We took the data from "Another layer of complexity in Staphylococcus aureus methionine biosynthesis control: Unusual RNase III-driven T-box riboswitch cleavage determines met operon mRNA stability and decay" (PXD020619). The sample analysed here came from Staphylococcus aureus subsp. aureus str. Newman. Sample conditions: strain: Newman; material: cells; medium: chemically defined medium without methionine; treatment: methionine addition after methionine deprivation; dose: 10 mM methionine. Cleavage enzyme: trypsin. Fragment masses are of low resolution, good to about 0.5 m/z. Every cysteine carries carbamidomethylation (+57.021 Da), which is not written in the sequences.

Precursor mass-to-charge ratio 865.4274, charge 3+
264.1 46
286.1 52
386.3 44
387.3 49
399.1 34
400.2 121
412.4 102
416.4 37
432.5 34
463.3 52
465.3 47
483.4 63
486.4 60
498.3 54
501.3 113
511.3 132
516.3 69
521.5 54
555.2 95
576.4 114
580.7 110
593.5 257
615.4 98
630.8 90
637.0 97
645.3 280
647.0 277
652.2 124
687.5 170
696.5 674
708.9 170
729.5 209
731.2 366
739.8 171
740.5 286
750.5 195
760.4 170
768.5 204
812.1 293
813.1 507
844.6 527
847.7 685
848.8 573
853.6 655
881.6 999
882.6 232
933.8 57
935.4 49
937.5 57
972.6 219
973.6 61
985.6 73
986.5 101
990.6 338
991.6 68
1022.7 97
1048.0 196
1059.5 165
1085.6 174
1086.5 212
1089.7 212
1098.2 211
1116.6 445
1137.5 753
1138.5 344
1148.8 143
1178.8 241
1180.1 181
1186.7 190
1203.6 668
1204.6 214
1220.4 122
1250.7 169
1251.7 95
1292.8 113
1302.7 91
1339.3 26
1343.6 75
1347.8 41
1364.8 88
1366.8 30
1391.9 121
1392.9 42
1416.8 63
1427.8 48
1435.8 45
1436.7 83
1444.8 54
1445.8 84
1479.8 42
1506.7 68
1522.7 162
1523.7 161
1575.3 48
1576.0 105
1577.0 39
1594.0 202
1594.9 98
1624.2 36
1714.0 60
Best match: R(+10.01)PSSVSGSIPSINVSGSQDNNTTNR(+10.01) - high
Modifications: a heavy SILAC label on R1 and a heavy SILAC label on R25
Elemental formula: C90[13C]12H172N28[15N]8O42
Calculated monoisotopic mass: 2593.2595 Da
Share of listed intensity explained: 48%
Neutral mass: 2593.260 Da
Peak identities:
400.2: y3
483.4: y4-H2O
501.3: y4
615.4: y5
647.0: b13^2+
652.2: y12^2+
687.5: b14-H2O^2+
696.5: b14^2+
708.9: y13^2+
729.5: y6
731.2: b15-H2O^2+
750.5: b8-H2O
768.5: b8 or b16^2+
812.1: b17^2+
844.6: y7
881.6: b9
882.6: b9 13C
933.8: b19^2+
972.6: y8
973.6: y8 13C
990.6: b20^2+
1048.0: b21^2+
1059.5: y9
1098.2: b22^2+
1116.6: y10
1148.8: b23^2+
1178.8: b12
1186.7: y11-NH3
1203.6: y11
1204.6: y11 13C
1292.8: b13
1302.7: y12
1391.9: b14
1392.9: b14 13C
1416.8: y13
1714.0: y16